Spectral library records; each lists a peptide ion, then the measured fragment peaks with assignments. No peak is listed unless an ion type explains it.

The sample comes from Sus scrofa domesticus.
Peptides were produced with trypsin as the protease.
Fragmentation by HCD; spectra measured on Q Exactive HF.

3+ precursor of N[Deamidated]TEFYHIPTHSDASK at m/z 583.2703
129.1025   29.5 [y1-H2O]
130.0861   10.0 [y1-NH3]
136.0757   17.0 [Imm-Y]
147.1129   16.1 [y1]
189.0876   43.6 [a2]
199.0716   33.9 [b2-H2O]
216.1360   5.4 [y2-H2O]
217.0816   21.0 [b2]
223.1557   22.4 [internal HI-CO]
234.1451   10.6 [y2]
239.1141   8.8 [internal TH]
251.1501   19.9 [internal HI]
273.1346   8.1 [internal YH-CO]
301.1297   30.1 [internal YH]
305.1827   13.0 [y3]
322.6518   6.0 [y6²⁺]
328.1134   15.9 [b3-H2O]
346.1242   10.8 [b3]
414.2148   16.4 [internal YHI]
420.2104   6.5 [y4]
421.7054   13.1 [y8²⁺]
448.1987   28.5 [internal FYH]
507.2400   23.8 [y5]
538.2271   16.5 [internal PTHSD]
546.7785   8.0 [y10²⁺]
561.2853   8.3 [internal FYHI]
577.2419   16.2 [internal EFYH]
609.2657   10.4 [internal PTHSDA]
644.3042   20.4 [y6]
701.8442   8.9 [y12²⁺]
745.3514   9.2 [y7]
824.3945   17.7 [y8-H2O]
842.3998   100.0 [y8]
955.4850   18.8 [y9]
Posterior probability: 0.98

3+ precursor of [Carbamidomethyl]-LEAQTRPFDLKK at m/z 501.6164
120.0809   2.0 [Imm-F]
129.1024   62.4 [y1-H2O]
130.0863   14.5 [y1-NH3]
143.1180   100.0 [a1]
147.1128   18.8 [y1]
242.1864   5.8 [internal LK]
257.1975   2.1 [y2-H2O]
272.1604   14.4 [a2]
275.2069   7.3 [y2]
300.1543   4.9 [b2]
360.1555   2.0 [internal PFD]
388.2925   9.1 [y3]
457.2506   3.7 [internal AQTR]
558.3109   3.3 [y9-NH3²⁺]
566.8275   3.2 [y9²⁺]
593.3386   2.2 [y10-H2O²⁺]
602.3437   18.2 [y10²⁺]
657.8609   2.7 [y11-H2O²⁺]
658.3589   3.7 [y11-NH3²⁺]
666.8637   8.6 [y11²⁺]
667.3682   10.9 [y11²⁺ iso1]
747.4399   1.9 [y6]
1115.5367   2.3 [b9]
Posterior probability: 0.90